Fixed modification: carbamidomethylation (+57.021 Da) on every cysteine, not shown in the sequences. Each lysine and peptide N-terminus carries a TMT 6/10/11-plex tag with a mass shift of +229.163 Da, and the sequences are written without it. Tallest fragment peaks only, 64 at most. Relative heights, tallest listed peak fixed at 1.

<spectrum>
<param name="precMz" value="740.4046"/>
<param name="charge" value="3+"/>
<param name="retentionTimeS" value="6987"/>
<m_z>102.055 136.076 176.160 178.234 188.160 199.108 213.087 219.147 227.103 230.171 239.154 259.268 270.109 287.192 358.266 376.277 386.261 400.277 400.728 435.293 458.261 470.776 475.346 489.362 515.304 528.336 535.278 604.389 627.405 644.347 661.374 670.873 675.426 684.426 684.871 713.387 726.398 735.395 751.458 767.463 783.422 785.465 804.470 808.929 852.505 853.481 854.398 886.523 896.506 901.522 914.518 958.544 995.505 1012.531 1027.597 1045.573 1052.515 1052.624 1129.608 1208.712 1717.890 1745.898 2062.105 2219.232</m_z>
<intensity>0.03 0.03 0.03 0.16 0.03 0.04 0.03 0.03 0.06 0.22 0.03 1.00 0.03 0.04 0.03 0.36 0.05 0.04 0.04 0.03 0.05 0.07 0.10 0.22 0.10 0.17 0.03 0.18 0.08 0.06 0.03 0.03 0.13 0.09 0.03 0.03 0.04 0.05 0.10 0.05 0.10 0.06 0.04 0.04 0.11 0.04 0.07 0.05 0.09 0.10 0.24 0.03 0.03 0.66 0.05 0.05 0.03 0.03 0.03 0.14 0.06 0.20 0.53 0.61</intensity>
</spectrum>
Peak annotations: 102.055 E immonium; 230.171 intact tag; 287.192 b1; 358.266 y1-H2O; 376.277 y1; 400.277 b2; 489.362 y2; 528.336 b3; 604.389 y3; 627.405 b4; 644.347 y10-H2O^2; 675.426 y4; 684.426 b5; 767.463 b6-H2O; 804.470 y5; 886.523 a7; 896.506 b7-H2O; 901.522 y6; 914.518 b7; 958.544 y7; 1027.597 b8; 1045.573 y8
Best hit: GIQVGTEIM[Oxidation]SGPEADIK (very high, 99%)
Modifications: oxidation on M9
Theoretical neutral mass: 2218.1921 Da
Mass error: -0.0 ppm
Bond coverage: 15 of 16
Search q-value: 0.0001
Protein's organism: Bacillus subtilis
Measured neutral mass: 2218.192 Da
Order not shown by the fragments: T6-E7

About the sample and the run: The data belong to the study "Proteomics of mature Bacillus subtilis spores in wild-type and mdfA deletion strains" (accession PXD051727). The biological source of the sample is Bacillus subtilis PY79. Conditions of this sample: strain: PY79; material: mature spores; extract: high pH reversed-phase peptide fraction; fraction: 3. Protease: trypsin. The mass spectrometer was Orbitrap Fusion.